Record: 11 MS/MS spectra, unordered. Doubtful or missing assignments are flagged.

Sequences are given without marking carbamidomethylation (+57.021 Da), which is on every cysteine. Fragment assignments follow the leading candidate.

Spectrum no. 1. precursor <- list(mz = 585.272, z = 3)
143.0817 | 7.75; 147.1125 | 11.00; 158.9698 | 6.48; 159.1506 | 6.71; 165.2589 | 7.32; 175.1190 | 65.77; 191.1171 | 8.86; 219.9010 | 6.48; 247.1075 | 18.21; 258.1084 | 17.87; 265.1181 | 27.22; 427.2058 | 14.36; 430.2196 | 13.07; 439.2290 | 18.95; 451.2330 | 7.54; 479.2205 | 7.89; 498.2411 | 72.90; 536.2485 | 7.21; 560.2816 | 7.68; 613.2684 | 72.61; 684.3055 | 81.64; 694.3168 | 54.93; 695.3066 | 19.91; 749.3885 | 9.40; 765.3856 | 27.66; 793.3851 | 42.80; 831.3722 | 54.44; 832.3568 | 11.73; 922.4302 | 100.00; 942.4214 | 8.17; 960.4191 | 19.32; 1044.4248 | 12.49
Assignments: y1 = 175.1190 | b2-H2O = 247.1075 | ADA internal = 258.1084 | b2 = 265.1181 | y3 = 427.2058 | y4 = 498.2411 | b4 = 536.2485 | y5 = 613.2684 | y6 = 684.3055 | b6 = 694.3168 | a7 = 765.3856 | b7 = 793.3851 | y7 = 831.3722 | b8 = 922.4302 | y8 = 960.4191
Peptide call: TYRN(deam)ASVEFADAHDR selected as M+1 (confidence 90%)

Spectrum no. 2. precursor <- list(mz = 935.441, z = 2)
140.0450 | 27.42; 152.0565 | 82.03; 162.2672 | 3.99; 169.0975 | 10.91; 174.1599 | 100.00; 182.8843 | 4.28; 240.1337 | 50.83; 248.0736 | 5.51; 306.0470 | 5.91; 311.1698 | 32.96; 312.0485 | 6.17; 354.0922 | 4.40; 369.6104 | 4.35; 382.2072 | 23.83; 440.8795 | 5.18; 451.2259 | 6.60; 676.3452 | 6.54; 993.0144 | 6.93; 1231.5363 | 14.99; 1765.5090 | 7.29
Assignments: b2 = 169.0975 | b3 = 240.1337 | b4 = 311.1698 | b5 = 382.2072 | b6-H2O = 451.2259 | y6 = 676.3452 | y10 = 1231.5363
Peptide call: (+26)-AAAAASAVNDYYGTWGQK (confidence 40%)

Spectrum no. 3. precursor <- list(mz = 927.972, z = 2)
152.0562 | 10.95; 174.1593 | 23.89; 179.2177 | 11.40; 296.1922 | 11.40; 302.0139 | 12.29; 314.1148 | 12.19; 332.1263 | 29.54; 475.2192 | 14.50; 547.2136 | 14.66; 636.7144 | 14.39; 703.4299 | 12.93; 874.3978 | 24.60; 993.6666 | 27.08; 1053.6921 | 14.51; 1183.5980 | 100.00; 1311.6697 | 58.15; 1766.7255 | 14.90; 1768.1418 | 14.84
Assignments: b3-H2O = 314.1148 | b3 = 332.1263 | y5 = 475.2192 | y9 = 874.3978 | y12 = 1183.5980 | y14 = 1311.6697
Peptide call: EAMLVGAPVIGLNDS(fo)GGAR (confidence 35%)

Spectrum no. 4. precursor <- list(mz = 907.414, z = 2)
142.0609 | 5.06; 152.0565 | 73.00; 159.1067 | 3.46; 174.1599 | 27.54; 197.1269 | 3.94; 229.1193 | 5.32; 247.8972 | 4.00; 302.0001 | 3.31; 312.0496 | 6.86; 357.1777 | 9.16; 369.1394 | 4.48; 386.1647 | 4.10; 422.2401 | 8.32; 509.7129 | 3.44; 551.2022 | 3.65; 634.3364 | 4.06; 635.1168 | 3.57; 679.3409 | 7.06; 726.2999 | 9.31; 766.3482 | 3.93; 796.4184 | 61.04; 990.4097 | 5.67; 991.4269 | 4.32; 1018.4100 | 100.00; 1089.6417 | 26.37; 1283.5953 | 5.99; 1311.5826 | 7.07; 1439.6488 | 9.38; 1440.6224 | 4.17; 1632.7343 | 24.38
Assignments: PV internal = 197.1269 | y2-H2O = 229.1193 | y3-H2O = 357.1777 | QQE internal = 386.1647 | PPVQ internal = 422.2401 | b8(2+) = 509.7129 | PPVQQE internal = 679.3409 | b6 = 726.2999 | y7 = 796.4184 | a8 = 990.4097 | b8 = 1018.4100 | a11 = 1283.5953 | b11 = 1311.5826 | b12 = 1439.6488
Peptide call: (fo)-VDRPDDYEPPVQQEV (confidence 30%)

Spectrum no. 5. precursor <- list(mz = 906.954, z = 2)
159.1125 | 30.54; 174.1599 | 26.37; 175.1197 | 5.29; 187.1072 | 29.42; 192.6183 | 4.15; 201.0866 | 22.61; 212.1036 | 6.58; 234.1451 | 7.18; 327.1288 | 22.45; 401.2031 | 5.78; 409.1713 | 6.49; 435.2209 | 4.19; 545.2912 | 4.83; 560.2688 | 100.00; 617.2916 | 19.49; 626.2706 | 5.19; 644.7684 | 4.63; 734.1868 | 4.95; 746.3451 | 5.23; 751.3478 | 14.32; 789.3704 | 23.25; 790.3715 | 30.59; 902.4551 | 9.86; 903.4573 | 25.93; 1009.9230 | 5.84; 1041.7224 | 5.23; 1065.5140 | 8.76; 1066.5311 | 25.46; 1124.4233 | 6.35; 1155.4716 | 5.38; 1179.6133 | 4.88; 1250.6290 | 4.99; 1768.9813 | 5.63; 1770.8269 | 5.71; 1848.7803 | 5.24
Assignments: a2 = 159.1125 | b2 = 187.1072 | PN internal = 212.1036 | y2 = 234.1451 | PNN(deam) internal = 327.1288 | b4 = 401.2031 | y5 = 560.2688 | b6-H2O = 617.2916 | y8 = 789.3704 | y9 = 902.4551 | y10 = 1065.5140
Peptide call: SVVDYALYIGATPNN(deam)SK (confidence 55%) / SVVDYALYIGATPN(deam)NSK (confidence 30%)

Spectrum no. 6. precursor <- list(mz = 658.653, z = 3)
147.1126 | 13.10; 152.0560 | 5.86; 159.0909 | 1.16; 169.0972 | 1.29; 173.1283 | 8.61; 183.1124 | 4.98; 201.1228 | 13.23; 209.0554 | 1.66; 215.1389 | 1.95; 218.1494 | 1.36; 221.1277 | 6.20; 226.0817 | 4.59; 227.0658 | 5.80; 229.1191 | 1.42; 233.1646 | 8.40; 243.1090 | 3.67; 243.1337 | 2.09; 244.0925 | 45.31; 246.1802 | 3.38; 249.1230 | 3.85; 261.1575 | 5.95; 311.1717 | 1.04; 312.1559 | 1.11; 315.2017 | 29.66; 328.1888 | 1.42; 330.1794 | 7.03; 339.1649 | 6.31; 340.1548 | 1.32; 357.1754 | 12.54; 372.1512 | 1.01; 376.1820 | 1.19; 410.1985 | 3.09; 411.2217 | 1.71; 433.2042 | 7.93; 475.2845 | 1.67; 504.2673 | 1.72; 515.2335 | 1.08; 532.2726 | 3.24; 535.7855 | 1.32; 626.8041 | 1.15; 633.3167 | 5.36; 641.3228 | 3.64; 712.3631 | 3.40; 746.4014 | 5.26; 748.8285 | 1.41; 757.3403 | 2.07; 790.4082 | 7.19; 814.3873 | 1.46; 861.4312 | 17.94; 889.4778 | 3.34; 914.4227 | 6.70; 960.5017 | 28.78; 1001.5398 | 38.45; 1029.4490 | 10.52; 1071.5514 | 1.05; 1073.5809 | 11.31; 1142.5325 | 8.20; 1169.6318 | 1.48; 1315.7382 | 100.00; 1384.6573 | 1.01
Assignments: y1 = 147.1126 | a2 = 173.1283 | b2-H2O = 183.1124 | b2 = 201.1228 | y2 = 246.1802 | y5-H2O(2+) = 312.1559 | b3-H2O = 330.1794 | y4 = 504.2673 | y9(2+) = 515.2335 | y5 = 641.3228 | y6 = 712.3631 | y13-NH3(2+) = 748.8285 | y13(2+) = 757.3403 | y8 = 914.4227 | y9 = 1029.4490 | y10 = 1142.5325
Peptide call: VTFLENQLN(deam)SDAHEEVK (confidence 99%)

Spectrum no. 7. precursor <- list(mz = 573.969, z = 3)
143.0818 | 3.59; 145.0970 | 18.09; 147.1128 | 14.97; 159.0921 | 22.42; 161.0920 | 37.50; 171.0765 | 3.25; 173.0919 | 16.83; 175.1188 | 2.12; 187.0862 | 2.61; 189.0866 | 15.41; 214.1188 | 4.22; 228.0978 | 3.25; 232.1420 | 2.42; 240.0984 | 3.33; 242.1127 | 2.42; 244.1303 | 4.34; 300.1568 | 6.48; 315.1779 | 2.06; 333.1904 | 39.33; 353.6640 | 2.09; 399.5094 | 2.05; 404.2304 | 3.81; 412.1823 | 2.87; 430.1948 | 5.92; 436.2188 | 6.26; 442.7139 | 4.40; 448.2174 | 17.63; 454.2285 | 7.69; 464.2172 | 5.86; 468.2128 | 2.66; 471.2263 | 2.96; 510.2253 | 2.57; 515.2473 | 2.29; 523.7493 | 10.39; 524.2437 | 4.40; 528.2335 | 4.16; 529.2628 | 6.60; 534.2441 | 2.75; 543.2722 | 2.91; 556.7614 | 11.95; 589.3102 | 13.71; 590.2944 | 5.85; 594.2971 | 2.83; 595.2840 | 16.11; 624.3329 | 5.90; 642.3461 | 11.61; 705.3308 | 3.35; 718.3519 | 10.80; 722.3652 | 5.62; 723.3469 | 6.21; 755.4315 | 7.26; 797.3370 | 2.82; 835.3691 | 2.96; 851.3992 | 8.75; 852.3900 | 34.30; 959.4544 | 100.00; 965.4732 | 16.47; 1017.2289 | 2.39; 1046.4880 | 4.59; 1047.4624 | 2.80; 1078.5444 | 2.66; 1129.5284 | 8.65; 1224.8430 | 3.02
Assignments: a2 = 145.0970 | b2 = 173.0919 | y1 = 175.1188 | y2 = 232.1420 | b3 = 244.1303 | DAL internal = 300.1568 | y3-H2O = 315.1779 | y3 = 333.1904 | y6-NH3(2+) = 353.6640 | y4 = 448.2174 | b6 = 529.2628 | y5 = 595.2840 | b7-H2O = 624.3329 | b7 = 642.3461 | y6-H2O = 705.3308 | y6 = 723.3469 | b8 = 755.4315 | y7-NH3 = 835.3691 | y7 = 852.3900 | y8 = 965.4732 | y9 = 1078.5444
Peptide call: TAAVDALLIEQFN(deam)TGR (confidence 99%)

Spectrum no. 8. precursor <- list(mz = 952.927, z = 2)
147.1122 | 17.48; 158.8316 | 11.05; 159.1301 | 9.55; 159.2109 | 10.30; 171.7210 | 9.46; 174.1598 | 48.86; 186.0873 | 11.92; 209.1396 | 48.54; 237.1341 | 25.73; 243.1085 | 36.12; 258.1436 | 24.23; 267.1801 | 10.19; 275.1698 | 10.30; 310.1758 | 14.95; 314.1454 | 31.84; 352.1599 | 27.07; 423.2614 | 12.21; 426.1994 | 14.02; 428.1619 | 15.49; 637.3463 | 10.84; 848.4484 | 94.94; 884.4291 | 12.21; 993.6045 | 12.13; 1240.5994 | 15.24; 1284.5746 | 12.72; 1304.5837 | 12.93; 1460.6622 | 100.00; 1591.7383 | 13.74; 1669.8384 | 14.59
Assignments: y1 = 147.1122 | AN internal = 186.0873 | b3 = 243.1085 | y2 = 310.1758 | b4 = 314.1454 | y3 = 423.2614 | PDNV internal = 426.1994 | b5-NH3 = 428.1619 | y7 = 848.4484 | y10 = 1240.5994 | y12 = 1460.6622
Peptide call: GANAMGYS(fo)NYPDNVIYK (confidence 85%)

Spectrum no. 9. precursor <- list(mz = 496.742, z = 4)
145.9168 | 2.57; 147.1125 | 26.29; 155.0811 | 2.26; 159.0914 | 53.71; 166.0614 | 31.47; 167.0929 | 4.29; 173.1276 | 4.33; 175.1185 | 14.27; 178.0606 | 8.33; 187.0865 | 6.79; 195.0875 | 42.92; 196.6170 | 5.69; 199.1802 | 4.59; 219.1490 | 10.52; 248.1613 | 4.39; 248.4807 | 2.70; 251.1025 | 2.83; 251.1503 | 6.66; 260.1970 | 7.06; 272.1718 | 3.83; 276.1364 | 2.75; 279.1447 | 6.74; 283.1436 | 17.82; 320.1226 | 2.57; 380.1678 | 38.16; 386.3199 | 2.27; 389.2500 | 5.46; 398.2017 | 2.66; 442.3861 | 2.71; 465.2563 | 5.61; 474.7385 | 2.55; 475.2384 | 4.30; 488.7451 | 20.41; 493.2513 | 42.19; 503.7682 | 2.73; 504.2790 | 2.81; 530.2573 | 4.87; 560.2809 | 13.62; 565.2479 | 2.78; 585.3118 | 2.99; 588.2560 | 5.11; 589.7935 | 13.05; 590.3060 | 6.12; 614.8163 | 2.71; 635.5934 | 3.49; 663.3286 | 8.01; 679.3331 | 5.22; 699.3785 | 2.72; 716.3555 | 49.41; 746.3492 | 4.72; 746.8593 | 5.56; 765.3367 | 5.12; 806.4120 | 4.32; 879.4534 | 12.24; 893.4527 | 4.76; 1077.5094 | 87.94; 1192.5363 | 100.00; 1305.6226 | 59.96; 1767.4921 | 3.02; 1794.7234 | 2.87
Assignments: immonium W = 159.0914 | a2 = 167.0929 | y1 = 175.1185 | b2 = 195.0875 | b4 = 380.1678 | b10(3+) = 398.2017 | a5 = 465.2563 | y7(2+) = 474.7385 | b5-H2O = 475.2384 | b5 = 493.2513 | y8-H2O(2+) = 530.2573 | y9-NH3(2+) = 588.2560 | y5 = 663.3286 | b6 = 679.3331 | y11(2+) = 746.3492 | y8 = 1077.5094 | y9 = 1192.5363 | y10 = 1305.6226
Peptide call: HGNALWLN(deam)ERECSIQR (confidence 98%)

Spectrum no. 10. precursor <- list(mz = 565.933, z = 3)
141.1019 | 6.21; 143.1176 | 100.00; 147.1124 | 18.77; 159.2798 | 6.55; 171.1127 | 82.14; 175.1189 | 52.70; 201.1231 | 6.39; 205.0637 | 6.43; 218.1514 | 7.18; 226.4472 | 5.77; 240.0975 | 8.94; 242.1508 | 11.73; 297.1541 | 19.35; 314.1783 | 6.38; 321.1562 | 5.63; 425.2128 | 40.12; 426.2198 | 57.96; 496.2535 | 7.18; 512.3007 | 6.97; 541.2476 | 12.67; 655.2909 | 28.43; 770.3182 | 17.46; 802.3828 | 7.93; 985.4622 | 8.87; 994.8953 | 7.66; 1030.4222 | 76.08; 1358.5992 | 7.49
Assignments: a2 = 143.1176 | b2 = 171.1127 | y1 = 175.1189 | b3 = 242.1508 | PAQ internal = 297.1541 | PAQQ internal = 425.2128 | y4 = 426.2198 | y5 = 541.2476 | y6 = 655.2909 | y7 = 770.3182
Peptide call: GIAPAQQPYDNN(deam)GGHR (confidence 99%)

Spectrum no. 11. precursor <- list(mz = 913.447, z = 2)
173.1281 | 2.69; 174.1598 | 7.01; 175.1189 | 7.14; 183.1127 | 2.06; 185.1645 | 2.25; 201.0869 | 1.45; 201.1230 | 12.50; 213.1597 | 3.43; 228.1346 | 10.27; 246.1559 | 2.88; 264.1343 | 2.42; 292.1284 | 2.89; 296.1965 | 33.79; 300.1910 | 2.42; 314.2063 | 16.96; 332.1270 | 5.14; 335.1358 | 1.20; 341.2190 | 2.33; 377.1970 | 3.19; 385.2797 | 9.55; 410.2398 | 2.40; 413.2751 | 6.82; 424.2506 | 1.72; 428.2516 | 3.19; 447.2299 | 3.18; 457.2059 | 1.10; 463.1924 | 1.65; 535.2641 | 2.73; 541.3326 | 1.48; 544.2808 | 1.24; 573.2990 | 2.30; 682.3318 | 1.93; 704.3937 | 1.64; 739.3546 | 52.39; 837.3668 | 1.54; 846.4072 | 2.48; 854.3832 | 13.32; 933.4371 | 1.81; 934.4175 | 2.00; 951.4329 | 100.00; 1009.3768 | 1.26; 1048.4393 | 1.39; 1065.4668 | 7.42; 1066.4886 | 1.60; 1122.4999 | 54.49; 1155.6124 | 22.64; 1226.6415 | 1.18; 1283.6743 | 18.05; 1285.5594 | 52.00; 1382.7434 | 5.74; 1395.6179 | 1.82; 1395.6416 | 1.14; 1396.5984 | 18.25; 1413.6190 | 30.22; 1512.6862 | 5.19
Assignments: a2 = 173.1281 | y1 = 175.1189 | b2-H2O = 183.1127 | LV-CO internal = 185.1645 | b2 = 201.1230 | LV internal = 213.1597 | VQ internal = 228.1346 | y2 = 246.1559 | QY-CO internal = 264.1343 | QY internal = 292.1284 | b3-H2O = 296.1965 | SLV internal = 300.1910 | b3 = 314.2063 | YGN internal = 335.1358 | LVQ internal = 341.2190 | y3 = 377.1970 | a4 = 385.2797 | b4 = 413.2751 | SLVQ internal = 428.2516 | QYGN internal = 463.1924 | y5 = 535.2641 | b5 = 541.3326 | y6 = 682.3318 | b6 = 704.3937 | y7 = 739.3546 | y8 = 854.3832 | y9 = 951.4329 | y10 = 1065.4668 | y11 = 1122.4999 | y12 = 1285.5594 | y13-H2O = 1395.6179 | y13-NH3 = 1396.5984 | y13 = 1413.6190 | y14 = 1512.6862
Peptide call: ISLVQYGNPN(deam)GFSAMAR (confidence 99%)

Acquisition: This one is from Caenorhabditis elegans. Cleaved with trypsin. The instrument was Q Exactive. Fragments with a clear isotope pattern were recalculated as singly charged ions.